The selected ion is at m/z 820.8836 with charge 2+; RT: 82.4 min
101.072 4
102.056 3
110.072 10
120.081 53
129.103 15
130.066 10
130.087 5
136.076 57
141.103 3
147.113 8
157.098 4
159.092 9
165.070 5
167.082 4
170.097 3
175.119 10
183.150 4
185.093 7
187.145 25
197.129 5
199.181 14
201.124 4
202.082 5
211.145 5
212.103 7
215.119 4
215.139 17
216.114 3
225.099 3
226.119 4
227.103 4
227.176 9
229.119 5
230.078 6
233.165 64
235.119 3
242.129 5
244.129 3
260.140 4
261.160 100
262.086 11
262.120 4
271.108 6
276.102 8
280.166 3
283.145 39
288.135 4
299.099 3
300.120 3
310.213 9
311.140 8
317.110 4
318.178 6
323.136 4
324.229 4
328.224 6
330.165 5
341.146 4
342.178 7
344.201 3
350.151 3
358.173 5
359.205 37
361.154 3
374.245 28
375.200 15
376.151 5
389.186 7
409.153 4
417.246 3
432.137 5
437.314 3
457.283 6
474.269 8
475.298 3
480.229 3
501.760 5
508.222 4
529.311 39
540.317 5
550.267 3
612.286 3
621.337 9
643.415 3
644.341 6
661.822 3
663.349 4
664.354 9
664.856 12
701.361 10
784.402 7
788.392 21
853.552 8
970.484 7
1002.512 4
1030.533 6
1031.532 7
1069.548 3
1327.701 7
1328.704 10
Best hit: YFGGM[Oxidation]VWYFVNNK [0.99]
Calculated mass: 1639.7493 Da | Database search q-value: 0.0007 | Species: Homo sapiens | Measured neutral mass: 1639.753 Da
Assigned peaks:
* 147.113 = y1
* 375.200 = y3
* 474.269 = y4
* 621.337 = y5
* 784.402 = y6
* 970.484 = y7
* 1069.548 = y8
* 311.140 = b2
* 129.103 = y1-H2O
* 130.087 = y1-NH3
* 244.129 = y2-NH3
* 358.173 = y3-NH3
* 350.151 = b3-H2O
* 508.222 = b5-CH4SO
* 283.145 = a2
* 262.086 = int(GGM[Oxidation])
* 262.120 = int(FGG)
* 361.154 = int(GGM[Oxidation]V)
* 409.153 = int(FGGM[Oxidation])
* 120.081 = imm F
* 136.076 = imm Y
* 159.092 = imm W

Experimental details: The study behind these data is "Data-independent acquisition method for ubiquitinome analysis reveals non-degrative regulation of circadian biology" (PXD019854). The sample was obtained from Homo sapiens. Sample details: strain: U2OS; material: cells; treatment: MG132 (proteasome inhibitor); dose: 10 µM; time: 4 h; medium: DMEM with 10% fetal bovine serum; extract: diGly (K-ε-GG) antibody enrichment; fraction: pool P2. Protease for the digest: trypsin. Spectra from Q Exactive, fragmentation method HCD.